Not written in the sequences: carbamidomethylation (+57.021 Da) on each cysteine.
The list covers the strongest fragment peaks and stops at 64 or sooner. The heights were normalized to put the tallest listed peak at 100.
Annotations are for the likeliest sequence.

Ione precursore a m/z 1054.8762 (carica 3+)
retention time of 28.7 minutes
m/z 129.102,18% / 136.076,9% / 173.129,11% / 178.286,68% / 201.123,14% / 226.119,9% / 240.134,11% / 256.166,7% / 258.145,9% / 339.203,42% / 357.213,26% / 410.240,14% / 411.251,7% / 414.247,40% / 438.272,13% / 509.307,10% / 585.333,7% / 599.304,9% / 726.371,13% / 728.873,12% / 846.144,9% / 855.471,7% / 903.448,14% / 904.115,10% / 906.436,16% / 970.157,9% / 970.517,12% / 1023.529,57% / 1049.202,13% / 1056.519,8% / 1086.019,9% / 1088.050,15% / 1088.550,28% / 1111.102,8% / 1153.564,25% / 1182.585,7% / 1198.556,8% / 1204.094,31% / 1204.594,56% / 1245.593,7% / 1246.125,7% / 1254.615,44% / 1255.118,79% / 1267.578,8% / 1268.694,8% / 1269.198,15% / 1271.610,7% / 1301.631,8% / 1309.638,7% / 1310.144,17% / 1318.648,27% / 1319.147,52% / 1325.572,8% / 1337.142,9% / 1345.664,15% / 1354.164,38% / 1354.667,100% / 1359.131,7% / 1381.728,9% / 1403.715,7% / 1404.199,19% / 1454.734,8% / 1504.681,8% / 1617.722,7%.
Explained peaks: 1354.667 [y(24)++ iso1], 1255.118 [y(22)++ iso1], 1023.529 [y(18)++], 1204.594 [b(22)++ iso1], 1319.147 [y(23)++ iso1], 1254.615 [y(22)++], 339.203 [b(4)-H2O+], 414.247 [y(4)+], 1354.164 [y(24)++], 1204.094 [b(22)++], 1088.550 [b(20)-NH3++], 1318.648 [y(23)++], 357.213 [b(4)+], 1153.564 [y(20)++], 129.102 [a(2)+], 1310.144 [y(23)-NH3++], 1345.664 [y(24)-NH3++], 1088.050 [y(19)++], 201.123 [int. VT], 438.272 [b(5)-H2O+], 1049.202 [precursor-NH3+++], 970.517 [b(10)-H2O+], 728.873 [y(13)++], 240.134 [int. AAP], 173.129 [int. VT-CO], 509.307 [b(6)-H2O+], 258.145 [int. GVT], 1403.715 [y(25)++], 855.471 [y(8)+], 1245.593 [y(22)-H2O++], 256.166 [b(3)+], 1309.638 [y(23)-H2O++], 1246.125 [y(22)-NH3++]
Candidates:
1. VGVTVAQTTMEPHLLEACVRDVLNDAAPR	90%
Mods: only the fixed ones | Theoretical neutral mass: 3161.5962 Da | Mass error: +3.4 ppm | Bonds covered: 12 of 28 | Protein: Glutamine--tRNA ligase (Qars1, Q8BML9) | Position in protein: 539-567 | Protein's organism: Mus musculus | Precursor neutral mass: 3161.607 Da | Residues whose order the peaks leave open: V1-V3, P12-E16, A17-D21, L23-D25, A26-R29

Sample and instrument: The sample originates from Mus musculus. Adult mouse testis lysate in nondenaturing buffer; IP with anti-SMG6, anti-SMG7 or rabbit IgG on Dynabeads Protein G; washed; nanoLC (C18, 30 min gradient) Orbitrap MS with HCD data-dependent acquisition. Sample conditions: material: chromatoid body from testis; genotype: control (Smg6 floxed, Ngn3-Cre negative); extract: DDX4 immunoprecipitation (chromatoid body isolation). The digesting enzyme was trypsin. Peptides were fragmented with HCD and the spectra were recorded on LTQ Orbitrap Elite.